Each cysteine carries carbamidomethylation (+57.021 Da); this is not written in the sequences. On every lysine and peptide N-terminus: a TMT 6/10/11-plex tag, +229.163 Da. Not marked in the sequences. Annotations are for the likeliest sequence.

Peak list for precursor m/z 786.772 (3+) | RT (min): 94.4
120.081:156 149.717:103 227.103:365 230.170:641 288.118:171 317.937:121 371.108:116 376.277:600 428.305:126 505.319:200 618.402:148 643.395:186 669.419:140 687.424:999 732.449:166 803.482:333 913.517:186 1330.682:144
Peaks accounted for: 376.28 -> y1, 505.32 -> y2, 618.40 -> y3, 732.45 -> y4, 803.48 -> y5, 428.31 -> b2, 687.42 -> b5, 913.52 -> b7, 669.42 -> b5-H2O, 227.10 -> int PE, 288.12 -> int TAD, 230.17 -> tag ion
Sequence: VVTGTPEETADLLANLEK (confidence 90%)
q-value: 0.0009; Protein: phosphoenolpyruvate carboxykinase (GTP) (pck2, Q6P3H6); Peptide ends: one end was not made by the enzyme

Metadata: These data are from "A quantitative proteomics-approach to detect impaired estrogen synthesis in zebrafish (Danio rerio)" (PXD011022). The sample originates from Danio rerio. Zebrafish were exposed for 21 days to the aromatase inhibitor fadrozole at 0, 0.1, 1 and 10 µg/L in a fish short-term reproduction assay to link aromatase inhibition with reproductive effects. Liver and gonad proteomes of each sex were quantified by TMT-6plex, with the dose groups and replicates pooled into one multiplexed run per tissue. Recorded for this sample: material: liver; time: 21 days exposure. Proteolytic enzyme: trypsin. Measurements were performed with Q Exactive as the instrument.